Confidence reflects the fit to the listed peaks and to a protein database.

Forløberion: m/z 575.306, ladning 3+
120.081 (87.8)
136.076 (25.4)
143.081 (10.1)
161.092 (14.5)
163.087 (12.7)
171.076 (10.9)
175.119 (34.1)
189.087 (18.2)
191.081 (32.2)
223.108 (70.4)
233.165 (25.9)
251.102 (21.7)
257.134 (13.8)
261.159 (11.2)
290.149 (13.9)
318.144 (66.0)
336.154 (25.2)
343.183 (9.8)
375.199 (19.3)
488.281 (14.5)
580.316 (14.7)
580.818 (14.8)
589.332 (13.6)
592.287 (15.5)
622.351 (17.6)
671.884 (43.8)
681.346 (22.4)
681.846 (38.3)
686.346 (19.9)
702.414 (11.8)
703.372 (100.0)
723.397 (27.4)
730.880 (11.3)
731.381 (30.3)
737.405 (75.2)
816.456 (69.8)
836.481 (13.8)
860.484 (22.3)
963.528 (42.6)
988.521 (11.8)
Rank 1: SYMVVRPSLVGSLC(+57.02)R (prob. 90%)
Mods: carbamidomethylation on C14 | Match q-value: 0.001 | Protein match: Vacuolar assembly/sorting proteins VPS39/VAM6/VPS3 (A0A0F7SEY3) | Position in protein: 691-705 | Taxon: Phaffia rhodozyma | Stretches of unproven order: S1-Y2, V5-R6, P7-V10, G11-C14
Ion assignments:
y13++: 737.405
a2: 223.108
y12++: 671.884
y1: 175.119
Imm-Y: 136.076
b2: 251.102
y11++: 622.351
y5: 592.287
y9: 988.521

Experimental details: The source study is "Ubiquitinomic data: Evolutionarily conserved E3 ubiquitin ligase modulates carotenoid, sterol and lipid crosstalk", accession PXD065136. The sample originates from Phaffia rhodozyma. Enzymatic digestion was performed using trypsin. The spectra come from Q Exactive HF-X, and fragmentation was by HCD.